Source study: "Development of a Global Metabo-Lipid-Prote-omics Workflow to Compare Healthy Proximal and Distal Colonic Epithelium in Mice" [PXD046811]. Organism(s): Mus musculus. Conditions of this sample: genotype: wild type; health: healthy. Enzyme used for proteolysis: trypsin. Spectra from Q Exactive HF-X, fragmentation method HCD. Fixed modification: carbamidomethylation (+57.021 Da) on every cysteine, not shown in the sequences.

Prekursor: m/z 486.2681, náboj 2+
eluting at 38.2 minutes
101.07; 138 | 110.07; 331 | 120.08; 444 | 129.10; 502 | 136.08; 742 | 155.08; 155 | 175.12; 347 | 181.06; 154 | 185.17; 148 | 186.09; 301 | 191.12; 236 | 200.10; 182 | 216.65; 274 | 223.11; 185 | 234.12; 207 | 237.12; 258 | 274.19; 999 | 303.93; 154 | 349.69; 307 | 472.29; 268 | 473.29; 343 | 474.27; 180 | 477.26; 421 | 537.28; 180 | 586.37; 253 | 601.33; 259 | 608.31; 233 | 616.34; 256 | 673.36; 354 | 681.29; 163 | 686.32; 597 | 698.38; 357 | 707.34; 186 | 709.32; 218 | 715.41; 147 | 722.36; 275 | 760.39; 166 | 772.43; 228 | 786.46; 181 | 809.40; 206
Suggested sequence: QAVAQLEGR
Assignment confidence: moderate
Lower-ranked matches: ANAEIAQVR [very weak]
Different peptides fit this precursor.
Assigned peaks for the first candidate: 101.07 a1 | 175.12 y1 | 200.10 b2 | 474.27 y4 | 477.26 precursor-H2O++ | 673.36 y6 | 772.43 y7
Further peaks fit a co-eluting peptide: RVGNSGDAPELSPR [z=3] - 472.29 y4 | 601.33 y5 | 686.32 b7 | 698.38 y6